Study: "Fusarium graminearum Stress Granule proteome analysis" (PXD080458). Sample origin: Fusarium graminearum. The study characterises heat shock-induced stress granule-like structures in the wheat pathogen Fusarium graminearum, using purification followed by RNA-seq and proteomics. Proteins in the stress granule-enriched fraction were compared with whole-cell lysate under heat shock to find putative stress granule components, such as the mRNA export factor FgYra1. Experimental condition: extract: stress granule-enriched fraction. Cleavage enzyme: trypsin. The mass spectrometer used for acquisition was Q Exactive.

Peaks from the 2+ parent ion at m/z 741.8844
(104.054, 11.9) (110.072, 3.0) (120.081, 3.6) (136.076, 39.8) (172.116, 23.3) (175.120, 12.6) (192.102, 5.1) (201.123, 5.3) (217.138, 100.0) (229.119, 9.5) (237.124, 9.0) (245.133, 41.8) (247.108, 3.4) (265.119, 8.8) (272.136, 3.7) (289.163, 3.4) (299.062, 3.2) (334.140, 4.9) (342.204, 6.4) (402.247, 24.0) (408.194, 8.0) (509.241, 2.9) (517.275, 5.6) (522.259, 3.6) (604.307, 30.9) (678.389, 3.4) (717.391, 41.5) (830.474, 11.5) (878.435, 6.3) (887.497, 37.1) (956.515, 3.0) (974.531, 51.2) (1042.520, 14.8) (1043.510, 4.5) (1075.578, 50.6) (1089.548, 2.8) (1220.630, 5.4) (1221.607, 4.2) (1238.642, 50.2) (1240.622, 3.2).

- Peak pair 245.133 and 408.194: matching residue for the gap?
  The two peaks differ by 163.061; this matches tyrosine (Y), residue mass 163.063.

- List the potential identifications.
  MIYTSGIISDINR, 99%

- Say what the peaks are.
  175.120 (y1), 289.163 (y2), 402.247 (y3), 517.275 (y4), 604.307 (y5), 717.391 (y6), 830.474 (y7), 887.497 (y8), 974.531 (y9), 1075.578 (y10), 1238.642 (y11), 245.133 (b2), 408.194 (b3), 509.241 (b4), 272.136 (y2-NH3), 956.515 (y9-H2O), 1220.630 (y11-H2O), 1221.607 (y11-NH3), 217.138 (a2), 201.123 (IS internal), 229.119 (DI internal), 237.124 (YT-CO internal), 247.108 (YT-H2O internal), 265.119 (YT internal), 104.054 (M immonium), 136.076 (Y immonium)